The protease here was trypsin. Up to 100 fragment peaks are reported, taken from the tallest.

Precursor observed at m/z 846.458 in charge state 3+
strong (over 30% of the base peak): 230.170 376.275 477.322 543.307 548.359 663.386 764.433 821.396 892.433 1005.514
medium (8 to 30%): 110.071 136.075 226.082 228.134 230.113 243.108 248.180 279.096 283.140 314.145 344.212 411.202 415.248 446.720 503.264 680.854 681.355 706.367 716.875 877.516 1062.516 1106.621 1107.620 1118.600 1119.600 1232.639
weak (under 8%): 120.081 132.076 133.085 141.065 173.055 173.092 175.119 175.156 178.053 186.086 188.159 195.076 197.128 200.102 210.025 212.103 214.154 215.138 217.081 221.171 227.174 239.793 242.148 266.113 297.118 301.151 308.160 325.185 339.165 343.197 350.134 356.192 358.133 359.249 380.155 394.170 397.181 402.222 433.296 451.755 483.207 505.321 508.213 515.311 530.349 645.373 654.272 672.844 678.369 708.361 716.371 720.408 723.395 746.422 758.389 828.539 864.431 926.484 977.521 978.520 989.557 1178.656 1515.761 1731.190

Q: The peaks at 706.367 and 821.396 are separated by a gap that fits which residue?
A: Between the peaks lies a gap of 115.029, matching aspartate (D), for which the residue mass is 115.027.

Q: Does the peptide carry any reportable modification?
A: Yes, the peptide has a TMT 6/10/11-plex tag on the N-terminus and a TMT 6/10/11-plex tag on K19.

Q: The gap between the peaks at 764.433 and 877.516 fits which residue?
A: Peak-to-peak difference 113.083; matches leucine or isoleucine (L/I), residue mass 113.084.

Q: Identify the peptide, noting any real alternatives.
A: [+229.1629]-NAQYDALLNQATQITDATK[+229.1629] [99%]

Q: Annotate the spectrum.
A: 892.43 is b6, 764.43 is y5, 821.40 is b5, 230.17 is whole tag, 1005.51 is b7, 548.36 is y3, 376.28 is y1, 477.32 is y2, 543.31 is b3, 663.39 is y4, 877.52 is y6, 1119.60 is b8 isotope, 1118.60 is b8, 243.11 is internal NQ, 230.11 is internal TQ, 415.25 is b2, 136.08 is Y immonium, 283.14 is internal QAT-18, 344.21 is b1, 1232.64 is b9, 706.37 is b4, 228.13 is internal LN, 1107.62 is y8 isotope, 314.15 is internal NQA, 1106.62 is y8, 279.10 is internal YD, 197.13 is internal IT-18, 978.52 is a7 isotope, 200.10 is internal AQ, 214.15 is internal QI-28, 977.52 is a7, 746.42 is y5-18, 356.19 is internal LNQ, 530.35 is y3-18, 217.08 is internal TD, 350.13 is internal YDA, 173.09 is internal AT, 242.15 is internal QI, 227.17 is internal LL, 301.15 is internal QAT, 343.20 is internal TQI, 212.10 is internal TQ-18, 1515.76 is b12-17, 645.37 is y4-18, 215.14 is internal IT, 325.19 is internal TQI-18, 515.31 is a3, 359.25 is y1-17

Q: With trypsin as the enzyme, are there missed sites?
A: No site was missed.

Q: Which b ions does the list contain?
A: b1, b2, b3, b4, b5, b6, b7, b8 and b9.

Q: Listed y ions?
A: y1, y2, y3, y4, y5, y6 and y8.